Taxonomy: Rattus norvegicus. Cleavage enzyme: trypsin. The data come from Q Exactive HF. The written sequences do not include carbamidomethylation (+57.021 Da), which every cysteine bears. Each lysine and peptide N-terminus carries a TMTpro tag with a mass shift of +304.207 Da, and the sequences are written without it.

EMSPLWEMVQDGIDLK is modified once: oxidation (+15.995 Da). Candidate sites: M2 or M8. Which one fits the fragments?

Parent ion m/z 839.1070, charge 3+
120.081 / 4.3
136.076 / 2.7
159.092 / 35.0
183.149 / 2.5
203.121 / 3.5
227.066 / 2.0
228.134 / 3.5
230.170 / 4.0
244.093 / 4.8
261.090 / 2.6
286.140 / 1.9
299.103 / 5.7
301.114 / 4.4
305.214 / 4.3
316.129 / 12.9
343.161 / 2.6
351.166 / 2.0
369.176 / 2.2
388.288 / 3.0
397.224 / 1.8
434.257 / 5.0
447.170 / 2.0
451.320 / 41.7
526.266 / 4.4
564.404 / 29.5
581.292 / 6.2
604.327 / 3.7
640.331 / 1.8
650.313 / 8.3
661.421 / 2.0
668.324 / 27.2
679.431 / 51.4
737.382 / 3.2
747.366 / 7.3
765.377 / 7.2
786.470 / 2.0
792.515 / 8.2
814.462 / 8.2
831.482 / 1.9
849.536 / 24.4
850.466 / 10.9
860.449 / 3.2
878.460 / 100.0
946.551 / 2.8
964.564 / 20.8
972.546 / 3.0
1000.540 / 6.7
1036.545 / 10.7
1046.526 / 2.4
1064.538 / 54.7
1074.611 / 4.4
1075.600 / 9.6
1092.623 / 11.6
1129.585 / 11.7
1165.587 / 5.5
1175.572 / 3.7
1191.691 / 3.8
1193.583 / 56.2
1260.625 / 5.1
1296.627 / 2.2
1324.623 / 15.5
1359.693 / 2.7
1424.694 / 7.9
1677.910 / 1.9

What is seen for b5 at 878.460, b6 at 1064.538 and b7 at 1193.583 fits M2 and does not fit M8. Position of the modification: M2. Written out: EM(+15.99)SPLWEMVQDGIDLK.

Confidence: 99%
Identified fragments:
| m/z | ion |
|---|---|
| 159.092 | imm(W) |
| 228.134 | internal VQ |
| 244.093 | internal QD |
| 261.090 | internal EM |
| 286.140 | internal DGI |
| 301.114 | internal QDG |
| 305.214 | whole tag |
| 316.129 | internal WE |
| 343.161 | internal VQD |
| 397.224 | internal PLW |
| 434.257 | b1 |
| 447.170 | internal WEM |
| 451.320 | y1 |
| 526.266 | internal PLWE |
| 564.404 | y2 |
| 581.292 | b2 |
| 604.327 | b3-CH4SO |
| 640.331 | a3 |
| 650.313 | b3-H2O |
| 661.421 | y3-H2O |
| 668.324 | b3 |
| 679.431 | y3 |
| 737.382 | a4 |
| 747.366 | b4-H2O |
| 765.377 | b4 |
| 792.515 | y4 |
| 814.462 | b5-CH4SO |
| 849.536 | y5 |
| 850.466 | a5 |
| 860.449 | b5-H2O |
| 878.460 | b5 |
| 946.551 | y6-H2O |
| 964.564 | y6 |
| 1000.540 | b6-CH4SO |
| 1036.545 | a6 |
| 1046.526 | b6-H2O |
| 1064.538 | b6 |
| 1074.611 | y7-H2O |
| 1075.600 | y7-NH3 |
| 1092.623 | y7 |
| 1129.585 | b7-CH4SO |
| 1165.587 | a7 |
| 1175.572 | b7-H2O |
| 1191.691 | y8 |
| 1193.583 | b7 |
| 1260.625 | b8-CH4SO |
| 1296.627 | a8 |
| 1324.623 | b8 |
| 1359.693 | b9-CH4SO |